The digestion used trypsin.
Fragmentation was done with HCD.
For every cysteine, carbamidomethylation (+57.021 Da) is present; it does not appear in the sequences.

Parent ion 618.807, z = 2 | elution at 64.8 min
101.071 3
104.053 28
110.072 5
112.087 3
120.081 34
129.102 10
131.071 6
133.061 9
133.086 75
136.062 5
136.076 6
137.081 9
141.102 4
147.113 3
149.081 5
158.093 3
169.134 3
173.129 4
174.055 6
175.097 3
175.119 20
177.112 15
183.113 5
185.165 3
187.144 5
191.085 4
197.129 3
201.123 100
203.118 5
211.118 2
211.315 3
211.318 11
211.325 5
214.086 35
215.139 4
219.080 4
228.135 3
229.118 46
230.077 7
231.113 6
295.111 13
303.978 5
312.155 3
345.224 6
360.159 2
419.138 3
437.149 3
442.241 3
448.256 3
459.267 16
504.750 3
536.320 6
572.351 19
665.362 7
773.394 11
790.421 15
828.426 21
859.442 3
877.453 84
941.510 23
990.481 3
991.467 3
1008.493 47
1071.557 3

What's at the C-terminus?
That is arginine (R).

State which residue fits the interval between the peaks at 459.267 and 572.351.
Measured gap 113.084 versus residue mass 113.084: a match to leucine or isoleucine (L/I).

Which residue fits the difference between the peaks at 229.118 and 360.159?
Difference 131.041, in line with methionine (M) (residue mass 131.040).

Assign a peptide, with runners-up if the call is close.
DLMSW(+31.99)INGIR (prob. 90%)

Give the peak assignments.
imm(M) = 104.053; imm(R-NH3) = 112.087; y1-NH3 = 158.093; y1 = 175.119; int. MS-CO = 191.085; a2 = 201.123; int. MS = 219.080; int. IN = 228.135; b2 = 229.118; y3 = 345.224; b3 = 360.159; int. MSW(+31.99)-H2O = 419.138; int. MSW(+31.99) = 437.149; y4-NH3 = 442.241; y4 = 459.267; y8(2+) = 504.750; y5 = 572.351; y6-NH3 = 773.394; y6 = 790.421; y7-H2O = 859.442; y7 = 877.453; y8-H2O = 990.481; y8-NH3 = 991.467; y8 = 1008.493